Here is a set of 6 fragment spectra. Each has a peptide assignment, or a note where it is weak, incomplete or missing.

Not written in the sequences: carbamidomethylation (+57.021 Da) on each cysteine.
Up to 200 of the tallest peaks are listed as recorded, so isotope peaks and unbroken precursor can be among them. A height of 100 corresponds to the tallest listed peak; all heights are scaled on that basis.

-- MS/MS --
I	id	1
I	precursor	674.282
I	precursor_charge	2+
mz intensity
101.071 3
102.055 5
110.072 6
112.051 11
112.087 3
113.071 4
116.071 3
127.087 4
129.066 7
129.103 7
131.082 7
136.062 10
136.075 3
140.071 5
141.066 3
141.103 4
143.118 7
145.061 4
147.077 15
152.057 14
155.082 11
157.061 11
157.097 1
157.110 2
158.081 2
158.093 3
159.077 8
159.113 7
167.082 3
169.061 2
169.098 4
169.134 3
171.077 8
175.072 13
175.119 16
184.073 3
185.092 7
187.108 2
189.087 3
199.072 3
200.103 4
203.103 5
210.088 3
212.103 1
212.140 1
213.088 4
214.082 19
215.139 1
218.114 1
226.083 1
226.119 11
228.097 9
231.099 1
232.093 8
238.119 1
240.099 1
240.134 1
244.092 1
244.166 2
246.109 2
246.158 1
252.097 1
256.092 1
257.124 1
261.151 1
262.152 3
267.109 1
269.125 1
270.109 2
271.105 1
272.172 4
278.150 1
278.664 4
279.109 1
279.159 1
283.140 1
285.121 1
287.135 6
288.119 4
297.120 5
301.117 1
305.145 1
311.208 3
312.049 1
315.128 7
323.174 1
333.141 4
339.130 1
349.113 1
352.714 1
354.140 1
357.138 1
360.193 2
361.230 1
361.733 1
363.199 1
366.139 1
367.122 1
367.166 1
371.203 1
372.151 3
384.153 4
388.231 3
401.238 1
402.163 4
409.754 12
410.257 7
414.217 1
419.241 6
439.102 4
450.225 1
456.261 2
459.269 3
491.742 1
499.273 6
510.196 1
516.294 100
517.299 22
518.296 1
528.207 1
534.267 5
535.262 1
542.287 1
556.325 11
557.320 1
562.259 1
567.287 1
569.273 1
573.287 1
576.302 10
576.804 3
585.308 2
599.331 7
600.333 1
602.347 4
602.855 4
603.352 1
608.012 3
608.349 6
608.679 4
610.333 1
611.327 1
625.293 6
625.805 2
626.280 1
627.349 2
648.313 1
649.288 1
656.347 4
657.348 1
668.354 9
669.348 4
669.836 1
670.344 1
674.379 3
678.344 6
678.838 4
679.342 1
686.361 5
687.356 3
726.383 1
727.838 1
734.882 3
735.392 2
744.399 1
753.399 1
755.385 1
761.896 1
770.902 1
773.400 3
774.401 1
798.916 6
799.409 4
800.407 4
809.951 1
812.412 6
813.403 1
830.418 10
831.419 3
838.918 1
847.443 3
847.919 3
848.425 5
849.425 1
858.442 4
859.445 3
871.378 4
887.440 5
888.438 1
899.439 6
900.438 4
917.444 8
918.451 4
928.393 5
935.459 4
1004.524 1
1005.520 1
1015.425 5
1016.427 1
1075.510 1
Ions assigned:
175.119,y1
419.241,y3
516.294,y4
871.378,y7
928.393,y8
1015.425,y9
175.072,b2
232.093,b3
333.141,b4
157.110,y1-H2O
158.093,y1-NH3
599.331,y5-H3PO4
686.361,y6-H3PO4
773.400,y7-H3PO4
830.418,y8-H3PO4
917.444,y9-H3PO4
1075.510,y11-H3PO4
157.061,b2-H2O
214.082,b3-H2O
315.128,b4-H2O
402.163,b5-H2O
147.077,a2
305.145,a4
625.293,precursor-H3PO4²⁺
131.082,GT-CO internal
141.066,GT-H2O internal
145.061,SG internal
159.077,GT internal
171.077,TS-H2O internal
189.087,TS internal
228.097,SGT-H2O internal
246.109,SGT internal
112.087,immonium R-NH3
517.299,y4 isotope
600.333,y5-H3PO4 isotope
774.401,y7-H3PO4 isotope
831.419,y8-H3PO4 isotope
918.451,y9-H3PO4 isotope
1016.427,y9 isotope
Candidates, best first:
- SSGTSGSST[+79.9663]PPFR (90%)
- SSGTSGSS[+79.9663]TPPFR (5%)
Molecular formula: C52H83N16O24P | Explained intensity: 42% | Cleavages seen: 8 of 12

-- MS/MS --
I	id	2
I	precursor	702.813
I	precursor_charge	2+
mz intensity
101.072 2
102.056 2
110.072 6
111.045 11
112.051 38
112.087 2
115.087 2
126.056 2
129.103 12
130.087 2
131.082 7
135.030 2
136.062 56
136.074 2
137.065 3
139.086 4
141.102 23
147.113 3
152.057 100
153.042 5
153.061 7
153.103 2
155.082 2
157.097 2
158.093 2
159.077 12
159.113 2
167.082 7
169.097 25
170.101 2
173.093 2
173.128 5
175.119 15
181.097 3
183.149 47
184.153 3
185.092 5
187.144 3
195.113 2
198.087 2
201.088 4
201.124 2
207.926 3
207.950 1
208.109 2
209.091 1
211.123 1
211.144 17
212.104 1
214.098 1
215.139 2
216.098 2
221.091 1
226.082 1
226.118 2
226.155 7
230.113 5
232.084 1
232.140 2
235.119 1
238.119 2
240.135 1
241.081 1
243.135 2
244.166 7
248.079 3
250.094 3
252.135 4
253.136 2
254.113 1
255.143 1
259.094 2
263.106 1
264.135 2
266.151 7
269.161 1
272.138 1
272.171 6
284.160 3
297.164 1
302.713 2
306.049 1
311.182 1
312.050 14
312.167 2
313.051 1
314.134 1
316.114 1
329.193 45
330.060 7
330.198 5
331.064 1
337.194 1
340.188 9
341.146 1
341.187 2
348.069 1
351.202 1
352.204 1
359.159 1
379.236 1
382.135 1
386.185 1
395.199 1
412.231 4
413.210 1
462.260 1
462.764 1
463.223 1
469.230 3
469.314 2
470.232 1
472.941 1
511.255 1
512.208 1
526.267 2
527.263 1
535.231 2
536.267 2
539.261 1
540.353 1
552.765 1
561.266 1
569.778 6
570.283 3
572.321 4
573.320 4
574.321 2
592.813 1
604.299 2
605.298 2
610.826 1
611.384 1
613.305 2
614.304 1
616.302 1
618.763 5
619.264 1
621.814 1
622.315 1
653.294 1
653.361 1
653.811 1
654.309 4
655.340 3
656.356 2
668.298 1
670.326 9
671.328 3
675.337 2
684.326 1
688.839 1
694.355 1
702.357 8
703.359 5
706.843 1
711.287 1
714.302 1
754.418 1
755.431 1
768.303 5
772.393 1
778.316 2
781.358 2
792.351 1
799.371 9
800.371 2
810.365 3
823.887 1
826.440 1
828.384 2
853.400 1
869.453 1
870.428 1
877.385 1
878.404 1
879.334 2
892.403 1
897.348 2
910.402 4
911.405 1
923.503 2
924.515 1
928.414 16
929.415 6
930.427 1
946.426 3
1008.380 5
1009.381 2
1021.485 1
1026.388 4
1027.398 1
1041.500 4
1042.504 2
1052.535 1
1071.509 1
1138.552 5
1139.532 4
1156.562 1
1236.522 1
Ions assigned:
175.119,y1
232.140,y2
329.193,y3
711.287,y6
768.303,y7
897.348,y8
1026.388,y9
1236.522,y11
618.763,y11²⁺
169.097,b2
266.151,b3
379.236,b4
158.093,y1-NH3
311.182,y3-H2O
312.167,y3-NH3
412.231,y4-H3PO4
613.305,y6-H3PO4
670.326,y7-H3PO4
799.371,y8-H3PO4
879.334,y8-H2O
928.414,y9-H3PO4
1008.380,y9-H2O
1041.500,y10-H3PO4
1138.552,y11-H3PO4
569.778,y11-H3PO4²⁺
605.298,y12-H3PO4²⁺
141.102,a2
316.114,EEG internal
340.188,PIE internal
469.230,PIEE internal
102.056,immonium E
112.087,immonium R-NH3
170.101,b2 isotope
330.198,y3 isotope
470.232,PIEE internal isotope
570.283,y11-H3PO4²⁺ isotope
614.304,y6-H3PO4 isotope
619.264,y11²⁺ isotope
671.328,y7-H3PO4 isotope
800.371,y8-H3PO4 isotope
929.415,y9-H3PO4 isotope
1009.381,y9-H2O isotope
1027.398,y9 isotope
1042.504,y10-H3PO4 isotope
Candidates, best first:
- PAPIEEGSNT[+79.9663]PGR (95%)
Molecular formula: C55H90N17O24P | Explained intensity: 30% | Cleavages seen: 9 of 12

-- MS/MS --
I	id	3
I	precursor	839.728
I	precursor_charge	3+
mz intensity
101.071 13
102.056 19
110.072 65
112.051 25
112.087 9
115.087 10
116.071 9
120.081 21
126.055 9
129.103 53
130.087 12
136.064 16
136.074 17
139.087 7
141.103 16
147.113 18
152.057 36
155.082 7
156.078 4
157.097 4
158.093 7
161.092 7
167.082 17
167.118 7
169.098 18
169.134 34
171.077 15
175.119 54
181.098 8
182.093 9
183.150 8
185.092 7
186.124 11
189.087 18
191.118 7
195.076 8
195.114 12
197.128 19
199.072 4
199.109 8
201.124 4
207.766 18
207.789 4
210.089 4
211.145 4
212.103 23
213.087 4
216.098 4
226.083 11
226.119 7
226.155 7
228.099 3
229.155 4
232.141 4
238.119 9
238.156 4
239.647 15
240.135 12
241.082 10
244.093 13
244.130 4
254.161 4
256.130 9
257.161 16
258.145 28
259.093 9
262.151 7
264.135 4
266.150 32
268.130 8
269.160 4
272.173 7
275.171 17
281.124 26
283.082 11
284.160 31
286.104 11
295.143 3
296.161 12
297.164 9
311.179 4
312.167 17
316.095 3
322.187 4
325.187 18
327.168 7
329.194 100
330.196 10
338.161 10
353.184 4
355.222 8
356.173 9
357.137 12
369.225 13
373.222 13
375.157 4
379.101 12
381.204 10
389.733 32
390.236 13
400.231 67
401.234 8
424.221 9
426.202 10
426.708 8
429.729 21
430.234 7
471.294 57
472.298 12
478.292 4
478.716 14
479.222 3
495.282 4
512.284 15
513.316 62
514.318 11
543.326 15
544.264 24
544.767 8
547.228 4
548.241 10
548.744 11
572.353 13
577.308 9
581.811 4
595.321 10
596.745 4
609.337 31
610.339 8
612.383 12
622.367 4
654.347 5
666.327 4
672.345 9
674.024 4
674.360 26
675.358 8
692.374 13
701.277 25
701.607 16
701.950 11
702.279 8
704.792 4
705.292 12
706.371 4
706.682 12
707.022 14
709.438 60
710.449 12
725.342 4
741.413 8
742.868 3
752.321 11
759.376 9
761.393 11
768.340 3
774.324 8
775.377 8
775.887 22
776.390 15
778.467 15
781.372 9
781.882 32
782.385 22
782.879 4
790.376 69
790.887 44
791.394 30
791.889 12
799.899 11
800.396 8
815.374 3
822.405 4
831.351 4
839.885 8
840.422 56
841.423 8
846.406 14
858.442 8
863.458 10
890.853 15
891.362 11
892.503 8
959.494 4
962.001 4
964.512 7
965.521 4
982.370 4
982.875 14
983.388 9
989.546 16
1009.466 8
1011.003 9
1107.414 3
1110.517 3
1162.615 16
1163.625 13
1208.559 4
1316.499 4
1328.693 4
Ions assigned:
147.113,y1
275.171,y2
471.294,y4
863.458,y7
964.512,y8
1162.615,y10
581.811,y10²⁺
1208.559,y22²⁺
189.087,b2
654.347,b7
129.103,y1-H2O
130.087,y1-NH3
257.161,y2-H2O
258.145,y2-NH3
1328.693,y12-H3PO4
1011.003,y19-H3PO4²⁺
171.077,b2-H2O
284.160,b3-H2O
768.340,b15-H2O²⁺
161.092,a2
101.071,immonium Q
136.074,immonium Y
472.298,y4 isotope
965.521,y8 isotope
1163.625,y10 isotope
Candidates, best first:
- TSLPPASAGKT[+79.9663]PS[+79.9663]PTTYQTPVQK (35%)
- TS[+79.9663]LPPASAGKTPS[+79.9663]PTTYQTPVQK (10%)
- TSLPPAS[+79.9663]AGKTPS[+79.9663]PTTYQTPVQK (5%)
- T[+79.9663]SLPPASAGKTPS[+79.9663]PTTYQTPVQK (5%)

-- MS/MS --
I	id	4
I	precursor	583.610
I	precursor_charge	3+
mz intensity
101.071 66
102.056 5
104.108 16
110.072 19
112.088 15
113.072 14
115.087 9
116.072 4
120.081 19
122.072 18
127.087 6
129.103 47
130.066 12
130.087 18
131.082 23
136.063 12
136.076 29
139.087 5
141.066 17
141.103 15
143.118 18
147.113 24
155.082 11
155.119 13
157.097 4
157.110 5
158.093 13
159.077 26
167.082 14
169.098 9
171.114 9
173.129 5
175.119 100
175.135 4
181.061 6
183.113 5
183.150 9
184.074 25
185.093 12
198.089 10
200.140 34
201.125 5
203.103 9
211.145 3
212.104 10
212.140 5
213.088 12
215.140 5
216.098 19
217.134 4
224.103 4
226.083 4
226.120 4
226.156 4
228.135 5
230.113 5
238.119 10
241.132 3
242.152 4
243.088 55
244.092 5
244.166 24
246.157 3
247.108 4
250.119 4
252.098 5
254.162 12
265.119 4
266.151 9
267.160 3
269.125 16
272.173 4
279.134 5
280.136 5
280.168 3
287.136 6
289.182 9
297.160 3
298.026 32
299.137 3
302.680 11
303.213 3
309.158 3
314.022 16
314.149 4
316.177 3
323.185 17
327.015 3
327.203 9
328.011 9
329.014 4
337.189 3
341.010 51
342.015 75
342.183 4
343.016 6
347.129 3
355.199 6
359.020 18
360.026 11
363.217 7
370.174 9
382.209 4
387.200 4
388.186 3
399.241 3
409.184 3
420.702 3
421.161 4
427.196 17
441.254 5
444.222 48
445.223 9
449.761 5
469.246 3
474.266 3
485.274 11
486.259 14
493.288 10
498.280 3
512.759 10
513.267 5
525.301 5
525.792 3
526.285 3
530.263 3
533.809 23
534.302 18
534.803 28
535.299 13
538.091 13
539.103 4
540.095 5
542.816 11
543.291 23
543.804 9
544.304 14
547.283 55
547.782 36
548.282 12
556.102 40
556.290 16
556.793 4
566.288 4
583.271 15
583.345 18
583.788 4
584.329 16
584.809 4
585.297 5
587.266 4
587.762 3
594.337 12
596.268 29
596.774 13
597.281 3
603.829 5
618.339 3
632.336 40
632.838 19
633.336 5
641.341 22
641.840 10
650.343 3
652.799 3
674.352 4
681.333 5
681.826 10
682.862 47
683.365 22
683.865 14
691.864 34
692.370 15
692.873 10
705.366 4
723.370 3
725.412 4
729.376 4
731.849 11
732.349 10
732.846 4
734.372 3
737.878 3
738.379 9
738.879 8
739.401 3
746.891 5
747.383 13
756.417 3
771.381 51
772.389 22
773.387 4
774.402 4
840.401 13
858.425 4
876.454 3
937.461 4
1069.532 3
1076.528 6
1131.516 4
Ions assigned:
175.119,y1
387.200,y3
444.222,y4
543.291,y5
771.381,y7
596.268,y10²⁺
731.849,y13²⁺
159.077,b2
287.136,b3
388.186,b4
157.110,y1-H2O
158.093,y1-NH3
840.401,y8-H3PO4
420.702,y8-H3PO4²⁺
547.283,y10-H3PO4²⁺
587.266,y10-H2O²⁺
603.829,y11-H3PO4²⁺
632.336,y12-H3PO4²⁺
682.862,y13-H3PO4²⁺
746.891,y14-H3PO4²⁺
141.066,b2-H2O
269.125,b3-H2O
370.174,b4-H2O
427.196,b5-H2O
131.082,a2
421.161,PRS[+79.9663] internal
101.071,immonium Q
112.088,immonium R-NH3
445.223,y4 isotope
547.782,y10-H3PO4²⁺ isotope
548.282,y10-H3PO4²⁺ 2nd isotope
587.762,y10-H2O²⁺ isotope
596.774,y10²⁺ isotope
597.281,y10²⁺ 2nd isotope
632.838,y12-H3PO4²⁺ isotope
633.336,y12-H3PO4²⁺ 2nd isotope
683.365,y13-H3PO4²⁺ isotope
683.865,y13-H3PO4²⁺ 2nd isotope
732.349,y13²⁺ isotope
732.846,y13²⁺ 2nd isotope
772.389,y7 isotope
773.387,y7 2nd isotope
Candidates, best first:
- ASQTGIPRS[+79.9663]PMVGPDR (98%)
Molecular formula: C69H118N23O26PS | Explained intensity: 34% | Cleavages seen: 9 of 15

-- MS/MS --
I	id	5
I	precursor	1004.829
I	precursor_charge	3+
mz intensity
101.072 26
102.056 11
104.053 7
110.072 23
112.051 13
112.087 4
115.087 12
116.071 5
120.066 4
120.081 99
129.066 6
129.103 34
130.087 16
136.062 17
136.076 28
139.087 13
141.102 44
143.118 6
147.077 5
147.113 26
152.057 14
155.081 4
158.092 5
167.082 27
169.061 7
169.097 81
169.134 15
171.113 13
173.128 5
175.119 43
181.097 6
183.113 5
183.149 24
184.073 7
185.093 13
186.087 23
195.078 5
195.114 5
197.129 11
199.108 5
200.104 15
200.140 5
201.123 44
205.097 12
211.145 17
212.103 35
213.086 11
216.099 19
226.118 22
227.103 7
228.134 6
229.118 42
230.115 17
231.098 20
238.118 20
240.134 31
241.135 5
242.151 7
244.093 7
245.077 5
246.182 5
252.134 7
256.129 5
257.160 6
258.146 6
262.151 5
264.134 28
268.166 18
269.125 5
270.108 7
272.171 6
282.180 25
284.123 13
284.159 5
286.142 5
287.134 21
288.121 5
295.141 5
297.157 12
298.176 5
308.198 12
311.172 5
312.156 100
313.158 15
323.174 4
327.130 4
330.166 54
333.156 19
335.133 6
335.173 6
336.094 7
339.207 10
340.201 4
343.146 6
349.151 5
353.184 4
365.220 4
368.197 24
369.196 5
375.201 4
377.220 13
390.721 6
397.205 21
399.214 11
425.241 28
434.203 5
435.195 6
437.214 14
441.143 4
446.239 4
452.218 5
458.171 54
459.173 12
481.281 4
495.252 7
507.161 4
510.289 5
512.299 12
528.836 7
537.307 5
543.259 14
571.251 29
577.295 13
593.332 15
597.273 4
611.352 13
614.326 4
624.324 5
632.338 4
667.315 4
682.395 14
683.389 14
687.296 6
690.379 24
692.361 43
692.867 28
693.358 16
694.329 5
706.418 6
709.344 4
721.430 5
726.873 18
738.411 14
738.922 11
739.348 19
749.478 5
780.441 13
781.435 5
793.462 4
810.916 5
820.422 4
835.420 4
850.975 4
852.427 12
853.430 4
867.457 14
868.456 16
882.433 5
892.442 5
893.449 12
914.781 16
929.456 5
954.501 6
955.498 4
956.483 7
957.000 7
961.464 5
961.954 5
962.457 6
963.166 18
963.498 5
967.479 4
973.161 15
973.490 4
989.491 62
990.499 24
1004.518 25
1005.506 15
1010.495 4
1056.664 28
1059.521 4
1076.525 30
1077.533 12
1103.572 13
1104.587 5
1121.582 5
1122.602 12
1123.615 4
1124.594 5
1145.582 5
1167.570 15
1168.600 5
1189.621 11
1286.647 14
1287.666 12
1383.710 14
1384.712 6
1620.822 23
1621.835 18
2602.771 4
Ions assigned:
175.119,y1
577.295,y5
690.379,y6
892.442,y8
989.491,y9
495.252,y9²⁺
1076.525,y10
1286.647,y12
1383.710,y13
692.361,y13²⁺
229.118,b2
330.166,b3
158.092,y1-NH3
287.134,y2-NH3
726.873,y14-H3PO4²⁺
1620.822,y16-H3PO4
810.916,y16-H3PO4²⁺
867.457,y17-H3PO4²⁺
312.156,b3-H2O
425.241,b4-H2O
593.332,b6-H2O
706.418,b7-H2O
201.123,a2
282.180,LPA internal
298.176,PLS internal
308.198,PPL internal
336.094,PAS[+79.9663] internal
343.146,PNM internal
458.171,PNMD internal
571.251,PNMDI internal
102.056,immonium E
104.053,immonium M
112.087,immonium R-NH3
313.158,b3-H2O isotope
459.173,PNMD internal isotope
692.867,y13²⁺ isotope
990.499,y9 isotope
1077.533,y10 isotope
1384.712,y13 isotope
1621.835,y16-H3PO4 isotope
Candidates, best first:
- DLTLPALPNMDIPAS[+79.9663]PPLSPSDISSVER (99%)
Molecular formula: C128H211N32O47PS | Explained intensity: 33% | Cleavages seen: 10 of 27

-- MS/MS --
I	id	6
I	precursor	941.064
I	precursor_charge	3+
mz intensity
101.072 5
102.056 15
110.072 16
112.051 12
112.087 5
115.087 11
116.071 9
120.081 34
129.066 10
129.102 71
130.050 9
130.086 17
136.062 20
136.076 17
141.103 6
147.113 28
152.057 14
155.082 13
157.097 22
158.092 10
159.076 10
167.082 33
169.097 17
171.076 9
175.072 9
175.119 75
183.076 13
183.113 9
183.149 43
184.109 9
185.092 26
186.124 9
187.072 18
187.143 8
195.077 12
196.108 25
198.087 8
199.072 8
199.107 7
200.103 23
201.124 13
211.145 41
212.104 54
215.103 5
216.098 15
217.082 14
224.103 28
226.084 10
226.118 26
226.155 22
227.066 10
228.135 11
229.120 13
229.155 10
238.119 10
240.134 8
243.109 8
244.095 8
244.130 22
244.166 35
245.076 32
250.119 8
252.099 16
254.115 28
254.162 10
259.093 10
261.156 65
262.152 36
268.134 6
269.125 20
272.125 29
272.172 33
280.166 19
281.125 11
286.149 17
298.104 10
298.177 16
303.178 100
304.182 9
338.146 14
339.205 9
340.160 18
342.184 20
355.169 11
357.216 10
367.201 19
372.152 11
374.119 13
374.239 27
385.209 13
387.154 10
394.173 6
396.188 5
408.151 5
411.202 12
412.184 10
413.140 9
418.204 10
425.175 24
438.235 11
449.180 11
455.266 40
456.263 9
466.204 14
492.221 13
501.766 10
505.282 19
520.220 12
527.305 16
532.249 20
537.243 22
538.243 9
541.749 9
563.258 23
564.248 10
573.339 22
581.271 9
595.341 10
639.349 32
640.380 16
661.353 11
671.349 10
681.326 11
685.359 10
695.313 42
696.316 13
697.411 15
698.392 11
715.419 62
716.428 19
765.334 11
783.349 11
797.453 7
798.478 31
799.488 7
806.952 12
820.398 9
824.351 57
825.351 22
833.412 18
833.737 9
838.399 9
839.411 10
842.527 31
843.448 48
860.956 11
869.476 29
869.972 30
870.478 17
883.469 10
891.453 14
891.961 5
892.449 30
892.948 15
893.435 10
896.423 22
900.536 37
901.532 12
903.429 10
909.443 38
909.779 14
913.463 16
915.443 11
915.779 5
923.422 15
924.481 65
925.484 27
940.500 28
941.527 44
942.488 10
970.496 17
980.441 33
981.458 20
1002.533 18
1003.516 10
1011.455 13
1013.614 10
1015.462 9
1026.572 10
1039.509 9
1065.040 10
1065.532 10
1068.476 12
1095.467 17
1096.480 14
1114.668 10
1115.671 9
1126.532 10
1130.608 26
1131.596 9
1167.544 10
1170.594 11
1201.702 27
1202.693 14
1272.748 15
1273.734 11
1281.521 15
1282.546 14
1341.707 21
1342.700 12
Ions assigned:
175.119,y1
303.178,y2
418.204,y3
532.249,y4
695.313,y5
824.351,y6
923.422,y7
980.441,y8
1095.467,y9
1281.521,y11
783.349,b7
896.423,b8
1011.455,b9
1068.476,b10
1167.544,b11
1282.546,b12
158.092,y1-NH3
286.149,y2-NH3
685.359,b7-H3PO4
765.334,b7-H2O
913.463,b9-H3PO4
970.496,b10-H3PO4
101.072,immonium Q
102.056,immonium E
112.087,immonium R-NH3
136.076,immonium Y
304.182,y2 isotope
696.316,y5 isotope
825.351,y6 isotope
1096.480,y9 isotope
Candidates, best first:
- LRSSTS[+79.9663]ALDGVDEEGEDGVEYNDQR (30%)
- LRSS[+79.9663]TSALDGVDEEGEDGVEYNDQR (30%)
- LRS[+79.9663]STSALDGVDEEGEDGVEYNDQR (25%)
- LRSST[+79.9663]SALDGVDEEGEDGVEYNDQR (15%)

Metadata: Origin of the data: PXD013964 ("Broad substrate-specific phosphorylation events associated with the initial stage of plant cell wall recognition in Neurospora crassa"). Biological source: Neurospora crassa. The peptides result from digestion with trypsin. Spectra from Q Exactive.